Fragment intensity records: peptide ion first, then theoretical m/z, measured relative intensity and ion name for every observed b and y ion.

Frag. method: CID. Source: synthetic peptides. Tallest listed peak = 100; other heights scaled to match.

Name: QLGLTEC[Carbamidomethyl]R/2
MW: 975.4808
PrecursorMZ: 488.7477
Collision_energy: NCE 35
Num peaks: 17
175.119 3 y1+
242.150 7 b2+
283.124 1 y4++
299.171 2 b3+
335.150 17 y2+
339.666 3 y5++
368.176 9 y6++
412.255 5 b4+
424.718 1 y7++
464.192 26 y3+
513.303 2 b5+
565.240 100 y4+
642.346 3 b6+
678.324 4 y5+
735.345 32 y6+
802.376 1 b7+
848.429 1 y7+

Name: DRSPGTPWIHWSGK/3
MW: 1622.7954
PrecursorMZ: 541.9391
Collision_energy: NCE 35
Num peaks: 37
180.087 1 b3++
204.134 2 y2+
239.126 1 y4++
257.124 1 b5++
272.135 4 b2+
291.166 5 y3+
307.648 13 b6++
307.656 13 y5++
356.175 5 b7++
359.167 3 b3+
364.198 8 y6++
449.214 7 b8++
456.220 1 b4+
457.238 2 y7++
477.246 24 y4+
505.756 62 b9++
505.764 62 y8++
513.242 8 b5+
556.288 1 y9++
574.286 14 b10++
584.799 1 y10++
614.289 100 b6+
614.305 100 y5+
633.325 2 y11++
667.325 13 b11++
676.841 2 y12++
710.841 5 b12++
711.342 5 b7+
727.389 27 y6+
739.352 8 b13++
897.421 15 b8+
913.468 10 y7+
1010.505 12 b9+
1010.521 12 y8+
1111.568 1 y9+
1147.564 1 b10+
1168.590 1 y10+

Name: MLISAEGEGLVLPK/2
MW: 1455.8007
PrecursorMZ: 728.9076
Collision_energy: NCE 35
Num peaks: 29
244.166 36 y2+
245.132 12 b2+
357.250 54 y3+
358.216 17 b3+
378.237 1 y7++
445.248 5 b4+
456.318 15 y4+
471.269 2 y9++
516.285 7 b5+
550.303 2 y11++
569.402 7 y5+
606.845 30 y12++
626.424 19 y6+
645.328 14 b6+
663.387 3 y13++
702.349 5 b7+
755.466 8 y7+
812.488 44 y8+
831.392 10 b8+
888.413 5 b9+
941.530 39 y9+
1001.497 13 b10+
1012.567 20 y10+
1099.599 54 y11+
1100.566 100 b11+
1212.683 19 y12+
1213.650 79 b12+
1310.702 2 b13+
1325.767 1 y13+

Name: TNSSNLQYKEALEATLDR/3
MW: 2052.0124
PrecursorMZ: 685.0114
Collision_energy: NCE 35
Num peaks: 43
202.119 1 y3++
216.098 8 b2+
288.161 1 y5++
290.146 7 y2+
303.130 2 b3+
390.162 1 b4+
403.230 18 y3+
409.224 5 y7++
504.205 32 b5+
504.278 32 y4+
509.264 1 y9++
518.757 1 b9++
573.312 11 y10++
575.315 51 y5+
583.278 8 b10++
617.289 5 b6+
618.796 24 b11++
654.843 18 y11++
675.338 16 b12++
704.357 51 y6+
718.873 12 y12++
739.860 31 b13++
745.348 5 b7+
775.378 31 b14++
775.415 31 y13++
817.441 37 y7+
825.902 16 b15++
832.436 11 y14++
882.444 4 b16++
888.479 6 y8+
908.411 3 b8+
919.468 100 y16++
939.958 3 b17++
1017.521 5 y9+
1036.506 1 b9+
1145.616 1 y10+
1165.548 1 b10+
1236.585 4 b11+
1308.679 1 y11+
1349.670 1 b12+
1436.738 1 y12+
1478.712 1 b13+
1663.865 1 y14+

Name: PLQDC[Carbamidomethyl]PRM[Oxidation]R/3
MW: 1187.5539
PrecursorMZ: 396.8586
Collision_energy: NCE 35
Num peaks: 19
161.581 1 y2++
175.119 1 y1+
211.144 9 b2+
239.631 1 y3++
288.158 1 y4++
322.154 1 y2+
339.203 3 b3+
368.173 36 y5++
425.687 11 y6++
434.211 1 b7++
454.230 9 b4+
478.255 1 y3+
489.716 100 y7++
507.728 1 b8++
546.258 27 y8++
575.308 1 y4+
614.260 1 b5+
711.313 1 b6+
735.339 1 y5+

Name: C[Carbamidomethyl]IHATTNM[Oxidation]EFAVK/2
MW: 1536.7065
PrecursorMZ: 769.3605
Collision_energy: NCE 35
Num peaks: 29
246.181 7 y2+
274.122 5 b2+
317.218 5 y3+
399.682 2 b7++
411.181 30 b3+
464.287 12 y4+
473.199 1 b8++
478.231 4 y8++
482.218 15 b4+
564.274 2 y10++
583.266 14 b5+
593.329 4 y5+
611.255 6 b10++
632.803 100 y11++
684.313 11 b6+
689.345 7 y12++
696.308 12 b12++
740.365 12 y6+
798.356 4 b7+
854.408 13 y7+
945.392 4 b8+
955.455 22 y8+
1056.503 51 y9+
1074.434 9 b9+
1127.540 49 y10+
1221.503 7 b10+
1264.599 17 y11+
1292.540 8 b11+
1391.608 18 b12+

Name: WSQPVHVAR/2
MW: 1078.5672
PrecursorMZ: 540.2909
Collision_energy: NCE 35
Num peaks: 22
175.119 2 y1+
241.645 1 y4++
246.156 7 y2+
274.119 4 b2+
291.180 1 y5++
339.706 2 y6++
345.224 6 y3+
368.182 1 b6++
402.177 7 b3+
403.735 7 y7++
447.251 10 y8++
453.235 1 b8++
482.283 11 y4+
499.230 4 b4+
581.352 3 y5+
598.298 3 b5+
678.405 100 y6+
735.357 4 b6+
806.463 12 y7+
834.426 5 b7+
893.495 5 y8+
905.463 4 b8+

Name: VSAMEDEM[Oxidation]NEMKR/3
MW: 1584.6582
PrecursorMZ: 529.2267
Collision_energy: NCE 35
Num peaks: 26
175.119 1 y1+
187.108 7 b2+
258.145 2 b3+
282.152 1 y4++
303.214 1 y2+
339.174 1 y5++
389.185 2 b4+
412.691 2 y6++
434.254 1 y3+
477.213 5 y7++
518.228 3 b5+
534.726 2 y8++
563.297 1 y4+
599.247 28 y9++
633.255 2 b6+
664.768 42 y10++
677.340 1 y5+
700.286 100 y11++
706.281 1 b12++
743.802 93 y12++
762.297 1 b7+
824.375 1 y6+
909.333 1 b8+
953.418 1 y7+
1023.376 1 b9+
1068.445 1 y8+